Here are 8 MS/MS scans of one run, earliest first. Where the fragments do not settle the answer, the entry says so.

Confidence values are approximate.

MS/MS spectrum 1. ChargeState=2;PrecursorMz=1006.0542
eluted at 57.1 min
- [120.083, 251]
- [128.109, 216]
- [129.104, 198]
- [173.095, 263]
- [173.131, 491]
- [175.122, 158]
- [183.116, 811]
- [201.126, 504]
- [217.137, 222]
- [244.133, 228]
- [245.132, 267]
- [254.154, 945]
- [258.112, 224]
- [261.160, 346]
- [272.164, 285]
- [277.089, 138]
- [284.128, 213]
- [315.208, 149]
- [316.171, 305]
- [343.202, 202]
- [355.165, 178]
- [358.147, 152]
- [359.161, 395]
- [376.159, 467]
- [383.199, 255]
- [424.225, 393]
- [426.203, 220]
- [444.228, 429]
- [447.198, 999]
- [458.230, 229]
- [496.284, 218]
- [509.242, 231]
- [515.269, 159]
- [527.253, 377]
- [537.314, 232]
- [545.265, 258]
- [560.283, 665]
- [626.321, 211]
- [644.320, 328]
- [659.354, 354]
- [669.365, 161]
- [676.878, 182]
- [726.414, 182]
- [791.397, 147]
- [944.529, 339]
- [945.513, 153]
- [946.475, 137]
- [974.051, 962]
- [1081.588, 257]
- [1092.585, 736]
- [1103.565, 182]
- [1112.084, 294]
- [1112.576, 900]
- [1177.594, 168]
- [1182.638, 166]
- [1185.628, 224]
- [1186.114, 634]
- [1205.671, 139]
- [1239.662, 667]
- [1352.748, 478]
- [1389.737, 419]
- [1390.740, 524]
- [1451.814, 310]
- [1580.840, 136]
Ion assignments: 175.122 = y1 +R; 944.529 = y9; 1081.588 = y10 +H; 1182.638 = y11 +T; 1239.662 = y12 +G; 1352.748 = y13 +I; 676.878 = y13++; 1451.814 = y14 +V; 726.414 = y14++; 277.089 = b2 +M[+15.9949]T[+27.9949]; 376.159 = b3 +V; 447.198 = b4 +A; 560.283 = b5 +I; 659.354 = b6 +V; 358.147 = b3-H2O; 383.199 = b4-CH4SO; 496.284 = b5-CH4SO; 974.051 = precursor-CH4SO++; 254.154 = internal-IGT-H2O; 272.164 = internal-IGT; 359.161 = internal-ASAE
Interpretation: M[+15.9949]T[+27.9949]VAIVIGTHGASAEQLLR
Est. probability: 0.55
Alternative assignments: [+27.9949]-M[+15.9949]TVAIVIGTHGASAEQLLR (confidence 0.35)

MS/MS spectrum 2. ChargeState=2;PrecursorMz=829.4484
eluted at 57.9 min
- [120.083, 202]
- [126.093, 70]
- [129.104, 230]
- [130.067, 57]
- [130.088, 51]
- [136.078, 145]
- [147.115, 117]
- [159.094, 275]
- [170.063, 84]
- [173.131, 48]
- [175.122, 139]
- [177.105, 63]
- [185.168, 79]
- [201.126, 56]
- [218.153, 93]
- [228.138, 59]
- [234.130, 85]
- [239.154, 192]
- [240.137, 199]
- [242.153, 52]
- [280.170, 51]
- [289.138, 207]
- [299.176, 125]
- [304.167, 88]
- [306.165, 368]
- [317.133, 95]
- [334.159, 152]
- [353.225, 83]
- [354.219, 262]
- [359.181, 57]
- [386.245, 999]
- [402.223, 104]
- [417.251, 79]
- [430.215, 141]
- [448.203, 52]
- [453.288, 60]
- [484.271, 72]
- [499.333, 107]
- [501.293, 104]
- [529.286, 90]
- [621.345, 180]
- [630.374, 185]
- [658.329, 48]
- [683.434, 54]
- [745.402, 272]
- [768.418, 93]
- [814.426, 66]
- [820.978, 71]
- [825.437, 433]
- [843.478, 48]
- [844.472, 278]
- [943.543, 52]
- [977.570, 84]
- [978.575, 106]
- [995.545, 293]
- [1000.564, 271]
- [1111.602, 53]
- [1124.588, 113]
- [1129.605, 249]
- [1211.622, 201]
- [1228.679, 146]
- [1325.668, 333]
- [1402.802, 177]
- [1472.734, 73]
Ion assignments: 147.115 = y1 +K; 218.153 = y2 +A; 386.245 = y4 +PA; 499.333 = y5 +I; 630.374 = y6 +M; 745.402 = y7 +N[+0.9840]; 844.472 = y8 +V; 943.543 = y9 +V; 1000.564 = y10 +G; 1129.605 = y11 +E; 1228.679 = y12 +V; 242.153 = b3 +AGL; 299.176 = b4 +G; 430.215 = b5 +M; 529.286 = b6 +V; 658.329 = b7 +E; 814.426 = b9 +GV; 129.104 = y1-H2O; 130.088 = y1-NH3; 201.126 = y2-NH3; 1111.602 = y11-H2O; 402.223 = a5; 501.293 = a6; 228.138 = internal-GLG; 240.137 = internal-PAA; 353.225 = internal-IPAA; 359.181 = internal-GLGM
Interpretation: AGLGMVEGVVN[+0.9840]MIPAAK
Est. probability: 0.99

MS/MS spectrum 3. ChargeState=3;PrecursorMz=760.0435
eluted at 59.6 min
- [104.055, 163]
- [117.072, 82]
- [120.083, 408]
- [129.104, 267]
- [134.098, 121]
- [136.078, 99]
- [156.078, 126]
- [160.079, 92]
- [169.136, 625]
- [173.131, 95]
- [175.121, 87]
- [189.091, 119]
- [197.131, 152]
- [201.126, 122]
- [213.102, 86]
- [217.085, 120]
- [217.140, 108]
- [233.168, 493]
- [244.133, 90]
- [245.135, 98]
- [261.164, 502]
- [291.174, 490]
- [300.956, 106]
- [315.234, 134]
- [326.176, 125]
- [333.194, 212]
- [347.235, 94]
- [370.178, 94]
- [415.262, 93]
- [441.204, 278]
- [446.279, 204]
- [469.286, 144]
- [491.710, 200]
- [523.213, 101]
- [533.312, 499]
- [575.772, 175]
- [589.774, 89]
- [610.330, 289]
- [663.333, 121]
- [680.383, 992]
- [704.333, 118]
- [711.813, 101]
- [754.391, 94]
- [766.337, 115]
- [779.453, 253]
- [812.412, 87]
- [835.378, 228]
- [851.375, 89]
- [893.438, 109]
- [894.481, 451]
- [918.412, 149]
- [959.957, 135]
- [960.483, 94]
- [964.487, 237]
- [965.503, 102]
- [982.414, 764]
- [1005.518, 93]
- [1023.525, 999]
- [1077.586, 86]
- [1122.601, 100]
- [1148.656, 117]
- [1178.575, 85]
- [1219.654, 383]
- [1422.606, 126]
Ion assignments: 156.078 = y1 +H; 213.102 = y2 +G; 663.333 = y6; 1077.586 = y10; 754.391 = y15++; 893.438 = y17++ +YD; 261.164 = b2 +IF; 233.168 = a2; 104.055 = imm. M; 120.083 = imm. F; 136.078 = imm. Y
Interpretation: IFMTYDGSANTISTLAHELGH
Est. probability: 0.90

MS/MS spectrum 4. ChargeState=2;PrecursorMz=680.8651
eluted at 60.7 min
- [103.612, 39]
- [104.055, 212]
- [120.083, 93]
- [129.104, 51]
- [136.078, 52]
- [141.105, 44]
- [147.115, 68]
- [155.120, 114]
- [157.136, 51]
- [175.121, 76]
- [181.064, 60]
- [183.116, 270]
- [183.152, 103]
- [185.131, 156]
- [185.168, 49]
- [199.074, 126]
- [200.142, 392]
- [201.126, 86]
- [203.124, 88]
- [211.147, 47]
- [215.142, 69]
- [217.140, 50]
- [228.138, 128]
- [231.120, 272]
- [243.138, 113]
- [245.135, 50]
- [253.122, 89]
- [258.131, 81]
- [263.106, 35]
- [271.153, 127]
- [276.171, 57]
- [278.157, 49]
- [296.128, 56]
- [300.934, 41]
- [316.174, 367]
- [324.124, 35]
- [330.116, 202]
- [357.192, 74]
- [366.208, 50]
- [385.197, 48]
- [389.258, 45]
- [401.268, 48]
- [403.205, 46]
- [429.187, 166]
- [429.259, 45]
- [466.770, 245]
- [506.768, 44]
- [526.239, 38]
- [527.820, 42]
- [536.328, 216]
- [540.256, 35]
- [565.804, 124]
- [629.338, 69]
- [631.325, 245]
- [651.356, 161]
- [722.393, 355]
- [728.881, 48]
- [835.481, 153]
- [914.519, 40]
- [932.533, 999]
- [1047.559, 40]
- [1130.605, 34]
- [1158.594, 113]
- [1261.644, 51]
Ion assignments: 175.121 = y1 +R; 276.171 = y2 +T; 389.258 = y3 +L; 536.328 = y4 +F; 651.356 = y5 +D; 722.393 = y6 +A; 835.481 = y7 +I; 932.533 = y8 +P; 466.770 = y8++; 1047.559 = y9 +D; 1130.605 = y10 +T[-18.0106]; 565.804 = y10++; 1261.644 = y11 +M; 631.325 = y11++; 231.120 = b2 +VM; 429.187 = b4 +T[-18.0106]D; 526.239 = b5 +P; 914.519 = y8-H2O; 203.124 = a2; 157.136 = internal-IA-CO; 181.064 = internal-T[-18.0106]D-H2O; 183.152 = internal-PI-CO; 185.131 = internal-IA; 199.074 = internal-T[-18.0106]D; 211.147 = internal-PI; 215.142 = internal-LT; 263.106 = internal-DF; 296.128 = internal-T[-18.0106]DP; 330.116 = internal-MT[-18.0106]D; 104.055 = imm. M; 120.083 = imm. F
Interpretation: VMT[-18.0106]DPIADFLTR
Est. probability: 0.85

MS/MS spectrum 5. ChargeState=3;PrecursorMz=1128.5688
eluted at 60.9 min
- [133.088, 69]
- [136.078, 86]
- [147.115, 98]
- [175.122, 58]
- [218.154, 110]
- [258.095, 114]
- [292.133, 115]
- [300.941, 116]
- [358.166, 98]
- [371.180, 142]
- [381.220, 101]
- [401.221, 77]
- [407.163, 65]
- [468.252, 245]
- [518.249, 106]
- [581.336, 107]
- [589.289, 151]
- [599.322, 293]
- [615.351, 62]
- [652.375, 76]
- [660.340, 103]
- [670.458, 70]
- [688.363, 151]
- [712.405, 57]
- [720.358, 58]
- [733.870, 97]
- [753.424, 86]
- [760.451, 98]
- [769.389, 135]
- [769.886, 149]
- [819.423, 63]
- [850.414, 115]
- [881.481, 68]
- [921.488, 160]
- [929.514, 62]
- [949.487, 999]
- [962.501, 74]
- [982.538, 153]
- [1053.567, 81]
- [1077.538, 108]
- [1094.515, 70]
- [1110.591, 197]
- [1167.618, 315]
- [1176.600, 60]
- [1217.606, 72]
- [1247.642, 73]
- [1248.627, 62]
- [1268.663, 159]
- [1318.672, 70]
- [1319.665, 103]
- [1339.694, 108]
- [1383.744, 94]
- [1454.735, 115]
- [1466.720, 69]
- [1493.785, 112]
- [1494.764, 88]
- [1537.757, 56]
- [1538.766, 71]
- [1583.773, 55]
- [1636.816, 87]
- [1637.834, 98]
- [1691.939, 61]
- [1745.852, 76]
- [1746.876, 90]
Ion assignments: 147.115 = y1 +K; 218.154 = y2 +A; 381.220 = y3 +Y; 468.252 = y4 +S; 581.336 = y5 +L; 652.375 = y6 +A; 753.424 = y7 +T; 881.481 = y8 +Q; 982.538 = y9 +T; 1053.567 = y10 +A; 1110.591 = y11 +G; 1167.618 = y12 +G; 1268.663 = y13 +T; 1339.694 = y14 +A; 1454.735 = y15 +D; 1745.852 = y17 +YQ; 850.414 = b8; 949.487 = b9 +V; 1319.665 = b12 +PC[+57.0215]L; 660.340 = b12++; 1466.720 = b13 +F; 733.870 = b13++; 1537.757 = b14 +A; 769.389 = b14++; 1636.816 = b15 +V; 921.488 = a9; 258.095 = internal-PC[+57.0215]; 292.133 = internal-YQ; 371.180 = internal-PC[+57.0215]L; 407.163 = internal-YQD; 518.249 = internal-PC[+57.0215]LF; 589.289 = internal-PC[+57.0215]LFA; 136.078 = imm. Y; 769.886 = b14++ 13C; 1538.766 = b14 13C
Interpretation: RTFTEGSAVPC[+57.0215]LFAVYQDATGGATQTALSYAK as its M+2 isotope
Est. probability: 0.80
Alternative assignments: RTFTEGSAVPC[+57.0215]LFAVYQ[+0.9840]DATGGATQTALSYAK as its M+1 isotope (confidence 0.20)

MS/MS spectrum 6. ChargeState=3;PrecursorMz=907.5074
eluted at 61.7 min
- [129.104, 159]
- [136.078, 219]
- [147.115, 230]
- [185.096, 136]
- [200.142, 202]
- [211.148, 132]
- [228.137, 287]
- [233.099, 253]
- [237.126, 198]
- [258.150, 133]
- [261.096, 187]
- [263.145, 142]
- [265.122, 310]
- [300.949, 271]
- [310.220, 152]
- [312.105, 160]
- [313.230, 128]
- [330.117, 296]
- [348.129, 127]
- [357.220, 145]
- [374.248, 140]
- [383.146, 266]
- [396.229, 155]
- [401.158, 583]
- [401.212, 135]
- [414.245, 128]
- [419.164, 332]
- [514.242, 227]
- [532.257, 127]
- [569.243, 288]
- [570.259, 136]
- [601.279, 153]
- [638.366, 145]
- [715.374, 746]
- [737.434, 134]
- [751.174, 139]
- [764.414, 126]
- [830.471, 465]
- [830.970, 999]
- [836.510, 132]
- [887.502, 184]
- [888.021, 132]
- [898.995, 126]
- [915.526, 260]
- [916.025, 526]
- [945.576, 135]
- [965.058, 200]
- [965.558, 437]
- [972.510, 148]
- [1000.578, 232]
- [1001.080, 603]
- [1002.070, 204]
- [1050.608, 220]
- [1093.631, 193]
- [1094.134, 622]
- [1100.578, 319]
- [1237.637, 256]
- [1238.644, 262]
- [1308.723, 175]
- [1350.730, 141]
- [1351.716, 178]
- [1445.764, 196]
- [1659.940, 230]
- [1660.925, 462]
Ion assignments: 147.115 = y1 +K; 374.248 = y3 +QV; 715.374 = y6 +PED; 972.510 = y9 +SGI; 1100.578 = y11 +GA; 1237.637 = y12 +H; 1350.730 = y13 +L; 1659.940 = y16 +PLV; 830.471 = y16++; 915.526 = y18++ +GI; 965.058 = y19++ +V; 1000.578 = y20++ +A; 1093.631 = y22++ +SV; 261.096 = b2 +EM; 348.129 = b3 +S; 419.164 = b4 +A; 532.257 = b5 +I; 1002.070 = b21++; 129.104 = y1-H2O; 357.220 = y3-NH3; 330.117 = b3-H2O; 401.158 = b4-H2O; 514.242 = b5-H2O; 601.279 = b6-H2O; 233.099 = a2; 228.137 = internal-AVG; 258.150 = internal-SVA; 310.220 = internal-PLV; 830.970 = y16++ 13C; 916.025 = y18++ 13C; 965.558 = y19++ 13C; 1001.080 = y20++ 13C; 1094.134 = y22++ 13C; 1238.644 = y12 13C
Interpretation: EMSAISVAVGIPLVLHGASGIPEDQVK as its M+3 isotope
Est. probability: 0.90

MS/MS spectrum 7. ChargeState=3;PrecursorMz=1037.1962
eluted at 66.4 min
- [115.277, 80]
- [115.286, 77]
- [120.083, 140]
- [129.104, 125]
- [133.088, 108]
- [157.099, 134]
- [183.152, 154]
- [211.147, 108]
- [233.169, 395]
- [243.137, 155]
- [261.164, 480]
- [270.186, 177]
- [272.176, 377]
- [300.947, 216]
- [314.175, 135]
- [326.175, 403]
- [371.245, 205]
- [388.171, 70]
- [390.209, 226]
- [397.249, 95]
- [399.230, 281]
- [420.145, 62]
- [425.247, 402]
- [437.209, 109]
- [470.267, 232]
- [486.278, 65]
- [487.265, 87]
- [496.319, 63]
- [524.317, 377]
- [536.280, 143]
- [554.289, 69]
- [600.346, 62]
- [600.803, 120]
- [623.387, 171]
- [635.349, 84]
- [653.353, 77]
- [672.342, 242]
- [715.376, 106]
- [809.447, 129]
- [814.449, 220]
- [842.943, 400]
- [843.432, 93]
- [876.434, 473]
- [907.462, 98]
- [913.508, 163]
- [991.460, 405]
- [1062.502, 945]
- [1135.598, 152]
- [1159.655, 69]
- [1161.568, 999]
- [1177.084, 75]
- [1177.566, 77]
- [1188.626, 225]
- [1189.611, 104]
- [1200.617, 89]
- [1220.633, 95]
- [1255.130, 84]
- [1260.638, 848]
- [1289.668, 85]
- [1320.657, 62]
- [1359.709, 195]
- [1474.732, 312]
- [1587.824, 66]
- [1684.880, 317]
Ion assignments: 1188.626 = y10; 1289.668 = y11 +T; 1177.084 = y20++; 1255.130 = y22++ +GV; 1320.657 = y23++ +M; 157.099 = b1 +[+43.0058]-I; 270.186 = b2 +L; 399.230 = b3 +E; 470.267 = b4 +A; 129.104 = a1
Interpretation: [+43.0058]-ILEAMGVDYIDESEVLTPADEEHHLLK
Est. probability: 0.30

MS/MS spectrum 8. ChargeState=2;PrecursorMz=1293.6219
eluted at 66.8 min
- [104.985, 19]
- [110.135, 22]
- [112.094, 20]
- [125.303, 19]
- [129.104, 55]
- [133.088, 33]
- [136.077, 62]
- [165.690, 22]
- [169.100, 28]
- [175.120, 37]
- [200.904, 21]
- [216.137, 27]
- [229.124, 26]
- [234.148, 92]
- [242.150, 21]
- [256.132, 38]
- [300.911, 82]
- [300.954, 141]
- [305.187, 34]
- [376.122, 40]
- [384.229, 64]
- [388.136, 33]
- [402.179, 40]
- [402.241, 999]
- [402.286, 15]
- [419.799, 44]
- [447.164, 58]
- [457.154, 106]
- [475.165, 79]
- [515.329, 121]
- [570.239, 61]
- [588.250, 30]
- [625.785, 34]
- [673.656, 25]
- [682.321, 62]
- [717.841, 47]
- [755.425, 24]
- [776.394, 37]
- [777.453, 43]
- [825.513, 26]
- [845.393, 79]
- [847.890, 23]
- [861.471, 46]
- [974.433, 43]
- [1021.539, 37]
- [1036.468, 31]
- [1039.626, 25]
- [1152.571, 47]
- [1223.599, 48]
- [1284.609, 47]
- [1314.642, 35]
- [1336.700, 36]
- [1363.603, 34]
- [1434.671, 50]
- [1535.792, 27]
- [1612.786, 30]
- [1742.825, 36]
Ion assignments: 234.148 = y2 +SK; 305.187 = y3 +A; 402.241 = y4 +P; 515.329 = y5 +I; 777.453 = y7 +YV; 1021.539 = y9 +ED; 1152.571 = y10 +M; 1223.599 = y11 +A; 1336.700 = y12 +L; 1612.786 = y14 +FE; 388.136 = b3 +[+27.9949]-MNN; 475.165 = b4 +S; 588.250 = b5 +L; 845.393 = b7 +KE; 974.433 = b8 +E; 682.321 = b11++ +FEL; 1434.671 = b12 +A; 717.841 = b12++; 847.890 = b14++ +ME; 1036.468 = b17++ +DYV; 129.104 = y1-H2O; 216.137 = y2-H2O; 384.229 = y4-H2O; 457.154 = b4-H2O; 570.239 = b5-H2O; 1284.609 = precursor-H2O++; 169.100 = internal-PA; 256.132 = internal-PAS; 376.122 = internal-MED; 447.164 = internal-AMED; 136.077 = imm. Y
Interpretation: [+27.9949]-MNNSLKEEFELAMEDYVIPASK
Est. probability: 0.70
Alternative assignments: MNNS[+27.9949]LKEEFELAMEDYVIPASK (confidence 0.05)

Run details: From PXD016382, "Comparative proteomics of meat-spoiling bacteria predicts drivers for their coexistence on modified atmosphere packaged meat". The sample: material: bacterial cells; medium: meat simulation medium; time: exponential growth phase. Digestion was done with trypsin. Which instrument and fragmentation? Q Exactive HF-X and HCD.